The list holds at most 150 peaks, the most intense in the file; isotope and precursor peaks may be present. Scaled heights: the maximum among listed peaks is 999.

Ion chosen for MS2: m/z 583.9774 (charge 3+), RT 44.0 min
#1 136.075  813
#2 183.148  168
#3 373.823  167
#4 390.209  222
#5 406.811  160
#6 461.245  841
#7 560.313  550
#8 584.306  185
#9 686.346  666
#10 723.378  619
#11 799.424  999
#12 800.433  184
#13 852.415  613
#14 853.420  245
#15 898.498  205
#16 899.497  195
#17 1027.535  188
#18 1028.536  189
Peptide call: RATLN(+0.98)ELVEYVATNR
Certainty: highly likely, 90%
Runners-up: nothing close
Chemical formula: C75H124N22O26
Precursor mass error: +2.7 ppm
Intensity explained: 91%
Cleavages seen: 7 of 14
Observed mass: 1748.910 Da
Peaks accounted for:
- 390.209: y3
- 461.245: y4
- 560.313: y5
- 723.378: y6
- 852.415: y7
- 686.346: b6
- 799.424: b7
- 898.498: b8
- 1027.535: b9
- 136.075: imm. Y
- 800.433: b7 isotope
- 853.420: y7 isotope
- 899.497: b8 isotope
- 1028.536: b9 isotope

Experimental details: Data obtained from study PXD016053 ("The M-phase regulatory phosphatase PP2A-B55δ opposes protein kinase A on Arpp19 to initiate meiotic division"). Organism(s): Xenopus laevis. Digestion was done with trypsin. Data acquired on Q Exactive Plus.